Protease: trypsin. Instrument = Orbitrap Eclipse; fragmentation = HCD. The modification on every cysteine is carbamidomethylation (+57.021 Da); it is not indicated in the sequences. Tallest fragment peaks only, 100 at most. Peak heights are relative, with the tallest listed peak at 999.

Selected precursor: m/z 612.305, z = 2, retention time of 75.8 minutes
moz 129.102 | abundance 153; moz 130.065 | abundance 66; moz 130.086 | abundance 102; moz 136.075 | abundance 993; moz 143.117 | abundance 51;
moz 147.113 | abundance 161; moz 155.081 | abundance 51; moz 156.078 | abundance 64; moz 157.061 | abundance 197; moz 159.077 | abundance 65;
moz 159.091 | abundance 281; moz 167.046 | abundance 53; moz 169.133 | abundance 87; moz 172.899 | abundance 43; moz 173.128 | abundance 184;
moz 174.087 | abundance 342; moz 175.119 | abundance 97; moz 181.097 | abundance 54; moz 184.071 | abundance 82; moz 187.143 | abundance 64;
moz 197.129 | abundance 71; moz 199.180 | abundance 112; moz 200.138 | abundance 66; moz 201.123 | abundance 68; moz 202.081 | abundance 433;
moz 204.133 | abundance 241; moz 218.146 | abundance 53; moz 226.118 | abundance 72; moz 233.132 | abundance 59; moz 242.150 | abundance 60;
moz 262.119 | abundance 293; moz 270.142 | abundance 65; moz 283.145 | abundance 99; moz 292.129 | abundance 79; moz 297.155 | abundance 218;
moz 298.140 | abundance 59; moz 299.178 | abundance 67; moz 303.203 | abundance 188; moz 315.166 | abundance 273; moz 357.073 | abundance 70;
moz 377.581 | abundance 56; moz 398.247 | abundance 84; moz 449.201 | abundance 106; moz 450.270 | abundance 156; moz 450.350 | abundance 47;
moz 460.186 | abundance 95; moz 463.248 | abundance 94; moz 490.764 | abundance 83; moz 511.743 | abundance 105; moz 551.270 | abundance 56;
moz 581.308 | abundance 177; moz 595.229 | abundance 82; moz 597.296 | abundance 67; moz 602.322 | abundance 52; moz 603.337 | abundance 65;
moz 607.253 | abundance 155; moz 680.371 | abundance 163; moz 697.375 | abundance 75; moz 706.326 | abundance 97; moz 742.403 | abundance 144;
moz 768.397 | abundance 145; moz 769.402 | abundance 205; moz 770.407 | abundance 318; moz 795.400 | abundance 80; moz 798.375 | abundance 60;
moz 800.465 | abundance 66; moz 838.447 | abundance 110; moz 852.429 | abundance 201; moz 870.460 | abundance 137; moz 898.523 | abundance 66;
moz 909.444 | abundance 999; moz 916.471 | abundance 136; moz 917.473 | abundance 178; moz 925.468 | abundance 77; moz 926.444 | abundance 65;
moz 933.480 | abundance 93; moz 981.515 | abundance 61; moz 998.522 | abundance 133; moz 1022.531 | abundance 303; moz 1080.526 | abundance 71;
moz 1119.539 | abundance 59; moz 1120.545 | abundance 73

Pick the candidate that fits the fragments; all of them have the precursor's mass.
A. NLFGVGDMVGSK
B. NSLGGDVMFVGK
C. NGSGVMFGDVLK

Choice B (NSLGGDVMFVGK).

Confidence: 0.99
Peaks accounted for: [(909.44, "y(9)"), (202.08, "b(2)"), (174.09, "a(2)"), (1022.53, "y(10)"), (315.17, "b(3)"), (204.13, "y(2)"), (297.16, "b(3)-H2O"), (852.43, "y(8)"), (303.20, "y(3)"), (581.31, "y(5)"), (680.37, "y(6)"), (147.11, "y(1)"), (450.27, "y(4)"), (129.10, "y(1)-H2O"), (130.09, "y(1)-NH3"), (184.07, "b(2)-H2O"), (795.40, "y(7)"), (298.14, "b(3)-NH3")]